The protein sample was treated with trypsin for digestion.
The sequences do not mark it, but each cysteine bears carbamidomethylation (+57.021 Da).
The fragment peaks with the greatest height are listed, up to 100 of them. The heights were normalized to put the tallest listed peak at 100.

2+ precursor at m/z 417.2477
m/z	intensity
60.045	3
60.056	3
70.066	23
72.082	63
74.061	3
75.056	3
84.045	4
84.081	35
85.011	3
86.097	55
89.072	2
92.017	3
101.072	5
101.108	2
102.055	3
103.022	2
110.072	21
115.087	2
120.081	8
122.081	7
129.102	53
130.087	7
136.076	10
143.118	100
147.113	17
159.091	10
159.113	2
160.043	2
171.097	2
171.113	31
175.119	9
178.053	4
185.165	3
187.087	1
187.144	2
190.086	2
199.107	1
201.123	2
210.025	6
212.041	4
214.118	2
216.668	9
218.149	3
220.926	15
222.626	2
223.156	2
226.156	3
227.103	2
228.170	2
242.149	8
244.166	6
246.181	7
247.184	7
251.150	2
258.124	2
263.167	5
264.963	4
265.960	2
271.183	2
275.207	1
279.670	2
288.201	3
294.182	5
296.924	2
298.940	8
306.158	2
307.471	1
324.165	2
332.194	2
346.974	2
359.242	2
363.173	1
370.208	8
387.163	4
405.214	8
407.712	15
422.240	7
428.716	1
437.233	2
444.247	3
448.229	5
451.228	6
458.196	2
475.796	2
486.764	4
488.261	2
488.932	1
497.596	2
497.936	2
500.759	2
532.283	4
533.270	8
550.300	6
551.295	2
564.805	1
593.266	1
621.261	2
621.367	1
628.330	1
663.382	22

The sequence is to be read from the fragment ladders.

The 2+ precursor ion, m/z 417.2477, has neutral mass 832.481 Da.

y ladder (C-terminus first), start = water + proton (19.018):
y1 147.113: +128.095 = K
y2 294.182: +147.069 = F
y3 422.240: +128.058 = Q
y4 550.300: +128.060 = Q
y5 663.382: +113.082 = L/I
Delta mass, final y ion to intact peptide (MH+): 170.11 = a gap consistent with A + V, or G + L/I

Reading, N- to C-terminus: (170.11 Da)LQQFK (unresolved stretches are given as masses). Each L may be isoleucine.

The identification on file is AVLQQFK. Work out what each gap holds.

Gap 170.11 -> AV (170.106)
The whole peptide comes to 832.481 Da, against 832.481 measured.

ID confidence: 98%
Peak labels: 72.082 is imm(V), 84.045 is imm(Q-NH3), 84.081 is imm(K-NH3), 86.097 is imm(L/I), 101.072 is imm(Q), 101.108 is imm(K), 120.081 is imm(F), 129.102 is y1-H2O, 130.087 is y1-NH3, 143.118 is a2, 147.113 is y1, 171.113 is b2, 242.149 is internal LQ, 294.182 is y2, 332.194 is y5 2+, 370.208 is internal LQQ, 405.214 is y3-NH3, 422.240 is y3, 533.270 is y4-NH3, 550.300 is y4, 663.382 is y5